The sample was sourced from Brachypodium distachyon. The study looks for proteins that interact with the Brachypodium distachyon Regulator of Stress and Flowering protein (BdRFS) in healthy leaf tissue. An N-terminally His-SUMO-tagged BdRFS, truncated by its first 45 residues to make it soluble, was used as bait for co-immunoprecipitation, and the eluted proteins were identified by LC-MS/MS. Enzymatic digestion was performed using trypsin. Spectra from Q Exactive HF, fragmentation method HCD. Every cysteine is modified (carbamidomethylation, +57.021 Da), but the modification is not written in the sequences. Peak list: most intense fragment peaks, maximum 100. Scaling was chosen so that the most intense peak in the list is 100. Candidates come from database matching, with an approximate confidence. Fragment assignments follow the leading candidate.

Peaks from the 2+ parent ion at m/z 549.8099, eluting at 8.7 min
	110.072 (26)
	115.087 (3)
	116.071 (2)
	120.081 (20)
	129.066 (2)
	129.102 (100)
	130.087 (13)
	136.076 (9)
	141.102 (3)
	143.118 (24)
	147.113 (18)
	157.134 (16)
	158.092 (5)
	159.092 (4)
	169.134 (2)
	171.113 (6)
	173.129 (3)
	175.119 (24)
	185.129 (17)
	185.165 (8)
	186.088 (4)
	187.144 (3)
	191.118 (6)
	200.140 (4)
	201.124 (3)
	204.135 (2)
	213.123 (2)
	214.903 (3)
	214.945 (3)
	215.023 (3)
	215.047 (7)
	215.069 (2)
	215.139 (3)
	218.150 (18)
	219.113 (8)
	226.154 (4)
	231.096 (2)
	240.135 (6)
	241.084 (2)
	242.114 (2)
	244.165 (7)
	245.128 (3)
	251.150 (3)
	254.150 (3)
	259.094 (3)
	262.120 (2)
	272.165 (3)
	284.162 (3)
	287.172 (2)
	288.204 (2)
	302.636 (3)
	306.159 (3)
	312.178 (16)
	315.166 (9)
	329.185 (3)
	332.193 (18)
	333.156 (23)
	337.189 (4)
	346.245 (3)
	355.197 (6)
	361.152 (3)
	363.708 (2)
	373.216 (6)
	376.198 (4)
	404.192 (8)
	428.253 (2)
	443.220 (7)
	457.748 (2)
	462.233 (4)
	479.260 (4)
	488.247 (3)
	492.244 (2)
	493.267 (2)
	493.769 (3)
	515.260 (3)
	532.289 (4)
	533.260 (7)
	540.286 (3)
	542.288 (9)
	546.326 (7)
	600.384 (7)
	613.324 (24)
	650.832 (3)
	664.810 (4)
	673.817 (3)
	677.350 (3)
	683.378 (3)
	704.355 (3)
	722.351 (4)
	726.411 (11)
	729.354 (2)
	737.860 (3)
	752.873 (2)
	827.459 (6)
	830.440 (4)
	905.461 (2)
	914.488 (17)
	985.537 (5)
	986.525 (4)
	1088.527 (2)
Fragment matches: {"y1": 175.119, "y2": 306.159, "y3": 443.220, "y4": 542.288, "y5": 613.324, "y6": 726.411, "y6 2+": 363.708, "y7": 827.459, "y8": 914.488, "y8 2+": 457.748, "y9 2+": 493.267, "b2": 185.129, "y1-NH3": 158.092, "b3-H2O": 254.150, "b4-H2O": 355.197, "a2": 157.134, "a3": 244.165, "imm. H": 110.072}
Suggested sequence: LASTIAVHMR
ID confidence: very strong, 99%
Close rivals: none
Mods: none
Formula: C47H83N15O13S
Monoisotopic mass: 1097.6015 Da
Mass error: +3.4 ppm
Intensity explained: 26%
Source protein: Large ribosomal subunit protein uL13c (LOC100835720, I1HRK1)
Taxon: Brachypodium distachyon
Order not shown by the fragments: none